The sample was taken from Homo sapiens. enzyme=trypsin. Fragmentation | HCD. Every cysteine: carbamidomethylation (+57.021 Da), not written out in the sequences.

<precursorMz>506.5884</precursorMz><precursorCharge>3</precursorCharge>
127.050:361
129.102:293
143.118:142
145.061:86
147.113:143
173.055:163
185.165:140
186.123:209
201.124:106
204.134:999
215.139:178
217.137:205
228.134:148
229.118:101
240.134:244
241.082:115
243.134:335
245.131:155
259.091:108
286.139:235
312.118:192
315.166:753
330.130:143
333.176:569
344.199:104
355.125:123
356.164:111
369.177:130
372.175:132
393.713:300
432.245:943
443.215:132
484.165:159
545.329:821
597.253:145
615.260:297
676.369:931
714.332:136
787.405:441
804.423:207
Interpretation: GDLEEAVQMLVEGK
Confidence: high, 99%
Elemental formula: C64H108N16O24S
Calculated monoisotopic mass: 1516.7443 Da
Organism: Homo sapiens
Measured neutral mass: 1516.743 Da
Interpreted peaks: 129.102 = y1-H2O | 145.061 = a2 | 147.113 = y1 | 173.055 = b2 | 186.123 = y2-H2O | 201.124 = int DL-CO | 204.134 = y2 | 215.139 = int LE-CO | 217.137 = int ML-CO | 228.134 = int VQ | 229.118 = int DL | 241.082 = int EE-H2O | 243.134 = int LE | 245.131 = int ML | 259.091 = int EE | 286.139 = b3 | 312.118 = int EEA-H2O | 315.166 = y3-H2O | 330.130 = int EEA | 333.176 = y3 | 344.199 = int MLV | 372.175 = int LEE | 393.713 = y7-H2O(2+) | 432.245 = y4 | 443.215 = int LEEA | 545.329 = y5 | 597.253 = b6-H2O | 615.260 = b6 | 676.369 = y6 | 714.332 = b7 | 787.405 = y7-NH3 | 804.423 = y7